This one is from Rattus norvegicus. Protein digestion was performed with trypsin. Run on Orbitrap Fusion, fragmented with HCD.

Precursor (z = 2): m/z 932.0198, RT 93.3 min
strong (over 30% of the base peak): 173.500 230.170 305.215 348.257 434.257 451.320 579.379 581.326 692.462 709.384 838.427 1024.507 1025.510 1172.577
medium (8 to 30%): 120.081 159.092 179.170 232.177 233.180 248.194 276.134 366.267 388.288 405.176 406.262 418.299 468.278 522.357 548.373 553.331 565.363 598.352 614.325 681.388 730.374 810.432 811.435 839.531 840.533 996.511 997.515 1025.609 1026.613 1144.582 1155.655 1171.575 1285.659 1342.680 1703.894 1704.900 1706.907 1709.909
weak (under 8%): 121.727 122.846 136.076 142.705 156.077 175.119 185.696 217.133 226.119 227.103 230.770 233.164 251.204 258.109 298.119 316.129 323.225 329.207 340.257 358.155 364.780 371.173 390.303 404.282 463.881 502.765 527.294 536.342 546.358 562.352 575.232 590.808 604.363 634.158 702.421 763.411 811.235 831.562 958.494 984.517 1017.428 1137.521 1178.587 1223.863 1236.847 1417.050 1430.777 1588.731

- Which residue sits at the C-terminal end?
  K, that is, lysine.

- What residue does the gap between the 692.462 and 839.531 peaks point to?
  Measured gap 147.069 versus residue mass 147.068: a match to phenylalanine (F).

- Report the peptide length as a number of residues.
  10 residues.

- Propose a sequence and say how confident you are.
  (tmtpro)-EFQEWFLGAK(tmtpro) (0.99)

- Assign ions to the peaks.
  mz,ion
120.081,imm. F
159.092,imm. W
258.109,QE internal
276.134,FQ internal
298.119,EW-H2O internal
305.215,intact tag
316.129,EW internal
405.176,FQE internal
406.262,a1
434.257,b1
451.320,y1
522.357,y2
553.331,a2
562.352,y3-NH3
579.379,y3
581.326,b2
681.388,a3
692.462,y4
709.384,b3
810.432,a4
838.427,b4
839.531,y5
996.511,a5
1024.507,b5
1025.510,b5 M+1
1025.609,y6
1026.613,y6 M+1
1171.575,b6

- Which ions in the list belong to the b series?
  b1, b2, b3, b4, b5 and b6.

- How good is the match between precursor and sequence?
  The calculated m/z comes out at 932.0185, for an error of +1.4 ppm.

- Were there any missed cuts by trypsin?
  None present.